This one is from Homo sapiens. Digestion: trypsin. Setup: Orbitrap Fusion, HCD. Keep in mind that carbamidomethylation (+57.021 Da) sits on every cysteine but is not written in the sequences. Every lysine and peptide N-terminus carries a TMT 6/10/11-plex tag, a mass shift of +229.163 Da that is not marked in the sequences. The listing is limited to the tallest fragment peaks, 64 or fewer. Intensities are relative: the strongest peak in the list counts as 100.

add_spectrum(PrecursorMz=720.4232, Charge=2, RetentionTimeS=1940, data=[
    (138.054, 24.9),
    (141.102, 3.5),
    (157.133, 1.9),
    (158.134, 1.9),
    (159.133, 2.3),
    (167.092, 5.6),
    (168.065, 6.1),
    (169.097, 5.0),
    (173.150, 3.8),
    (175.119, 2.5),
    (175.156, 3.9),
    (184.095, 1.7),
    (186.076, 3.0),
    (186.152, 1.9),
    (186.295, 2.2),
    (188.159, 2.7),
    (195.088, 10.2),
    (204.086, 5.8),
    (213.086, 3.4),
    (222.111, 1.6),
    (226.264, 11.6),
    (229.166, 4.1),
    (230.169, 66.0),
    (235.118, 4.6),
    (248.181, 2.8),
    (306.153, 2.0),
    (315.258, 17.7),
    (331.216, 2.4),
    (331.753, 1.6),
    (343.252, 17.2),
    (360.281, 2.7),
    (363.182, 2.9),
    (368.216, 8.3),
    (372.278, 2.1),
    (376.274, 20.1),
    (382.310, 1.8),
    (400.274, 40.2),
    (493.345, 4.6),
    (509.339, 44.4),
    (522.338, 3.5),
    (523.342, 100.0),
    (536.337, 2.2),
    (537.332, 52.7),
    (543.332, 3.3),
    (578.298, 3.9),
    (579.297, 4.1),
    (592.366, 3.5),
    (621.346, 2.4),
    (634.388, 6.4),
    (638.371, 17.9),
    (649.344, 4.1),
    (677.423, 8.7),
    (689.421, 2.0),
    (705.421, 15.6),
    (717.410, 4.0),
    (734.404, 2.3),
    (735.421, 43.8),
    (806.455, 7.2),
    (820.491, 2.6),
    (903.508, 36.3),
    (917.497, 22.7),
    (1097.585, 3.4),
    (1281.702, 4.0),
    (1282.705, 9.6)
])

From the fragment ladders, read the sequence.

The uncharged mass of the precursor at m/z 720.4232 (2+) is 1438.832 Da.

Beginning at water plus a proton (19.018), read the y ions from the C-terminus:
y1 376.274: +357.256 = K(+229.16)
y2 523.342: +147.068 = F
y3 638.371: +115.029 = a mass that would fit D
y4 735.421: +97.050 = P
y5 806.455: +71.034 = A
y6 903.508: +97.053 = P
y8 1097.585: +194.077 = a gap (could be G + H, in either order)
End of the y ladder to MH+: 342.25 = L/I with the terminal +229.16

In the b series, reading runs from the N-terminus and begins at a proton (1.007):
b1 343.252: +342.245 = L/I with the terminal +229.16
b2 400.274: +57.022 = G
b3 537.332: +137.058 = H
b4 634.388: +97.056 = P
b5 705.421: +71.033 = A
b7 917.497: +212.076 = a gap (could be D + P, in either order)
Difference between MH+ less water and the last b ion: 504.33 = a gap (could be F + K(+229.16), in either order)

These steps get as far as LGHPAP<gap 115.029>FK, leaving the gaps open. L stands for leucine or isoleucine, which have the same mass.

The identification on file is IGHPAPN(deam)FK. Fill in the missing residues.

N(deam) weighs 115.027, for the gap of 115.029.
Its calculated mass is 1438.834 Da, and the precursor gives 1438.832.

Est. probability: 0.99
Assigned peaks:
internal-PA-CO 141.102
internal-GH-CO 167.092
internal-PA 169.097
internal-GH 195.088
internal-PN(deam) 213.086
cleaved tag 230.169
internal-HP 235.118
internal-HPA 306.153
a1 315.258
b1 343.252
y4^2 368.216
a2 372.278
y1 376.274
b2 400.274
a3 509.339
y2 523.342
b3 537.332
y3-NH3 621.346
b4 634.388
y3 638.371
a5 677.423
b5 705.421
y4-H2O 717.410
y4 735.421
y5 806.455
y6 903.508
b7 917.497
y8 1097.585